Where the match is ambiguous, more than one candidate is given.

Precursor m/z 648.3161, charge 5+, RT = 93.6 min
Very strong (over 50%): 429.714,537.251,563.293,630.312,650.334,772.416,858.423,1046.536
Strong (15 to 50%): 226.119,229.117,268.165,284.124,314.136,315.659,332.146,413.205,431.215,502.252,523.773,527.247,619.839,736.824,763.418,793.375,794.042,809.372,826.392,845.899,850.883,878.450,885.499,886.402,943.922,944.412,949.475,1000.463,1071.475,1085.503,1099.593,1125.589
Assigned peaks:
229.117,internal LD
268.165,internal PLG
284.124,internal PAD
314.136,b3-H2O
315.659,b6(2+)
332.146,b3
413.205,b4-H2O
429.714,b8(2+)
431.215,b4
502.252,b5
523.773,y10(2+)
537.251,y5
563.293,b11(2+)
619.839,b12(2+)
630.312,b6
650.334,y6
736.824,y14(2+)
763.418,y7
793.375,y15(2+)
850.883,y16(2+)
858.423,b8
878.450,y8
886.402,y17(2+)
943.922,y18(2+)
949.475,y9
1000.463,y19(2+)
1046.536,y10
1085.503,y21(2+)
1125.589,b11
Best hit: GHHVAQLDPLGILDADLDSSVPADIISSTDK with a calcium ion in place of two protons (+37.947 Da); the site is not settled
Posterior probability: 90%
Protein: 2-oxoglutarate dehydrogenase complex component E1 (Ogdh, Q60597)

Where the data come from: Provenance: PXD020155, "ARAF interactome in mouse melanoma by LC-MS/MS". The sample comes from Mus musculus. Recorded for this sample: strain: NRAS-mutated mouse melanoma cells; material: cultured melanoma cells; medium: HAM F-12 with 10% fetal bovine serum; extract: anti-ARAF immunoprecipitation, on-bead tryptic digest. The digestion used trypsin. Note that the data were acquired on Q Exactive HF-X with HCD fragmentation.